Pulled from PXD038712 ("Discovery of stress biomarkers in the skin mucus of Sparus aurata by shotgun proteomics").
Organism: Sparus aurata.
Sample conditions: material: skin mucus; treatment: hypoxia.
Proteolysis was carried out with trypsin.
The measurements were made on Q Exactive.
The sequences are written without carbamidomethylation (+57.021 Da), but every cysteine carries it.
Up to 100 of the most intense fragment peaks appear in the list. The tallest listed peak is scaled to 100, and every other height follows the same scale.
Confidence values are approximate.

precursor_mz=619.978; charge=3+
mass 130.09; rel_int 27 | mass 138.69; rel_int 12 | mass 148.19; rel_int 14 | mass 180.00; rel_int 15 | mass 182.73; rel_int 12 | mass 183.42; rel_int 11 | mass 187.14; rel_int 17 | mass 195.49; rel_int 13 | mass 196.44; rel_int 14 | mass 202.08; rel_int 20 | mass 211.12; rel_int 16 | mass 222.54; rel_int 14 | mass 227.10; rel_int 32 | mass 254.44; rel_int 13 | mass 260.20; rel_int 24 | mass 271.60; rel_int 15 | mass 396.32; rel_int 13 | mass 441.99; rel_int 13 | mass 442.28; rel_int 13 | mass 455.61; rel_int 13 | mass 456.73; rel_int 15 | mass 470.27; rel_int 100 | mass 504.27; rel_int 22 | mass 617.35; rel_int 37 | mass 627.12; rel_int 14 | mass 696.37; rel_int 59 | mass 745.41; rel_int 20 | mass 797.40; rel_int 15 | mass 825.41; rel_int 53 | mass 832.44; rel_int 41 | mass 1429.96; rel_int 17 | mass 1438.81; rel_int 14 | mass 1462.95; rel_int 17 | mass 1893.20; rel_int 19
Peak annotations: y2 +LK (260.20); y4 +DE (504.27); y5 +L (617.35); y6 +Q (745.41); y7 +S (832.44); b4 (470.27); b6 +PE (696.37); b7 +E (825.41); b8(2+) +S (456.73); y1-NH3 (130.09); b2-NH3 (211.12); a4 (442.28); SN internal (202.08); EP internal (227.10)
Proposed sequence: ARLEPEESNSQLDELK
Assignment confidence: 99%
Mods: none | Elemental formula: C77H128N22O31 | Calculated monoisotopic mass: 1856.9116 Da | Intensity explained: 63% | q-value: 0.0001 | Protein match: Osteoclast-stimulating factor 1 (CD2AP, A0A671TZT2) | Measured neutral mass: 1856.912 Da